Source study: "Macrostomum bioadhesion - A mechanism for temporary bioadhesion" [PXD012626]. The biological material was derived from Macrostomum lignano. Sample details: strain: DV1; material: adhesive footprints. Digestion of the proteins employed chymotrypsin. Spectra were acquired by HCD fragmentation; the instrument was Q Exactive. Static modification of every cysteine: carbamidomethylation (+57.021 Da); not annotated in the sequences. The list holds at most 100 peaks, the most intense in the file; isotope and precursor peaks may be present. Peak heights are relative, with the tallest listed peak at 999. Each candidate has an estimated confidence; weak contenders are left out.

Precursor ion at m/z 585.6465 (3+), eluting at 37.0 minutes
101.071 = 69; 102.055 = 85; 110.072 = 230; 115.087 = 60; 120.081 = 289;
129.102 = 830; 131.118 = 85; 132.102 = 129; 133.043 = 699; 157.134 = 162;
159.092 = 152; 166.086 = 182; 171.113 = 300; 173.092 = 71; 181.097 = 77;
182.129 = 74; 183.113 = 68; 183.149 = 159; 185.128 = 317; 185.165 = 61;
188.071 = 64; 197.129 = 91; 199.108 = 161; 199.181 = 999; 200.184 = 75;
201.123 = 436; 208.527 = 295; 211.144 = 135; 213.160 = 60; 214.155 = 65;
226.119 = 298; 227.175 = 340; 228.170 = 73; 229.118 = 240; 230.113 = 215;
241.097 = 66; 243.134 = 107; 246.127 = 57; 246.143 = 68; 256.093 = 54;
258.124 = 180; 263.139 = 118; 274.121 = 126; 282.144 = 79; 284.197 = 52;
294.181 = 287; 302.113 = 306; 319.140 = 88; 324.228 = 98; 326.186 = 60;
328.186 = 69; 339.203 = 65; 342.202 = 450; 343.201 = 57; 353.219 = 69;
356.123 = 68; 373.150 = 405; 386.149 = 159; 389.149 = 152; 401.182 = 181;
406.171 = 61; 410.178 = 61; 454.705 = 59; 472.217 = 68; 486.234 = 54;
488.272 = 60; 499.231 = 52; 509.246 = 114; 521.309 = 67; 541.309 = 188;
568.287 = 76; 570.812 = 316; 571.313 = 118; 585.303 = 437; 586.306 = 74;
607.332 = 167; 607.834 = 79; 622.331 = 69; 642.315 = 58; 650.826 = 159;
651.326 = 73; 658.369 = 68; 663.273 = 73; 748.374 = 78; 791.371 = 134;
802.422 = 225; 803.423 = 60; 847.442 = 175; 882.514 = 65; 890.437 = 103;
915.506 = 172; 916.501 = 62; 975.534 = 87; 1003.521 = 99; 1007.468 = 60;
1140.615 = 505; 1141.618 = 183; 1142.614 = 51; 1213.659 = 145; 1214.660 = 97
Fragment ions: y(1) 166.086; y(2) 294.181; y(3)^2 197.129; y(5) 521.309; y(6) 658.369; y(8) 802.422; y(9) 915.506; y(11) 1140.615; y(11)^2 570.812; y(12)^2 650.826; b(2) 227.175; b(3) 342.202; y(12)-NH3^2 642.315; a(2) 199.181; int PQI 339.203; int CPQ 386.149; int DIC 389.149; int ICPQ 499.231; imm. Q 101.071; imm. H 110.072; imm. F 120.081; imm. C(cam) 133.043; a(2) iso1 200.184; y(11)^2 iso1 571.313; y(12)^2 iso1 651.326; y(8) iso1 803.423; y(9) iso1 916.501; y(11) iso1 1141.618; y(11) iso2 1142.614
Rank 1: ILDICPQIGSHGAVKF (99%)
Formula: C79H127N21O22S
Calculated monoisotopic mass: 1753.9185 Da
Precursor mass error: -0.5 ppm
Intensity explained: 39%
Neutral mass: 1753.918 Da